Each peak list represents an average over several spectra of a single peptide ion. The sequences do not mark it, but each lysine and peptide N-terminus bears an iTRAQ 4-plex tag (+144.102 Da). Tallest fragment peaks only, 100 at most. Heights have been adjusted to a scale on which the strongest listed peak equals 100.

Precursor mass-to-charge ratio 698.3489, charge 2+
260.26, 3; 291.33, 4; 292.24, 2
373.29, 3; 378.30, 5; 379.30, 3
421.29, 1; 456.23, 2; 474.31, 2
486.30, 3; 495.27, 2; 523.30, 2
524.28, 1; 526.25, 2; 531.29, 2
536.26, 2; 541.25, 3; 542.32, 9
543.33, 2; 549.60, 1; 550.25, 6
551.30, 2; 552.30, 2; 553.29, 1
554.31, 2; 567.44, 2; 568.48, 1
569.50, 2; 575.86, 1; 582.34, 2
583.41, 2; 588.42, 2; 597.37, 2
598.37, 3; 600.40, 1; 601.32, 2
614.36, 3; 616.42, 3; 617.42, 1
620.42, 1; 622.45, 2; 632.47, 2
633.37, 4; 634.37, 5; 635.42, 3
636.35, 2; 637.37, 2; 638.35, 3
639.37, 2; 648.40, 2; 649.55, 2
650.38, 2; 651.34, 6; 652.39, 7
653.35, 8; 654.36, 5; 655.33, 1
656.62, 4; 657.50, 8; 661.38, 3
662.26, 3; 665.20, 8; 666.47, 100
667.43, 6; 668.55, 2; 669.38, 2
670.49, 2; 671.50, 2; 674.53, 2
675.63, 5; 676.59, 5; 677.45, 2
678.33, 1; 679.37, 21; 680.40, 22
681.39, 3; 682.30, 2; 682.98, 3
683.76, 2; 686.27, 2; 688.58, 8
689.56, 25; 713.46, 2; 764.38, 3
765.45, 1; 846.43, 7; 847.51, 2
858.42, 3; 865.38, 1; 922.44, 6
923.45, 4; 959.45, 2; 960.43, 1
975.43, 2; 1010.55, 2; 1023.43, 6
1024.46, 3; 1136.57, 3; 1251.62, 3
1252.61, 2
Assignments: 689.56: p-H2O 2+, 665.20: y5, 846.43: b7, 1023.43: y9, 922.44: y8, 550.25: y4, 923.45: y8 isotope, 1136.57: y10, 373.29: b2, 260.26: b1, 1024.46: y9 isotope, 614.36: b5-H2O, 764.38: y6, 847.51: b7 isotope, 551.30: y4 isotope, 456.23: b3-H2O, 632.47: b5, 975.43: b8, 531.29: b4, 765.45: y6 isotope
Possible sequences:
* DITGTVDEVM[+15.9949]R 0.99
Formula: C54[13C]3H98N15[15N]O22S
Calculated monoisotopic mass: 1394.6833 Da
Cleavages seen: 8 of 10
Protein: 4-hydroxy-3-methylbut-2-en-1-yl diphosphate synthase (ferredoxin), chloroplastic (ISPG, F4K0E8)
Location: 115-125
Taxon: Arabidopsis thaliana

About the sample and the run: Material from Arabidopsis thaliana was analysed. Frag. method: CID. Fragment m/z values are accurate only to about 0.5.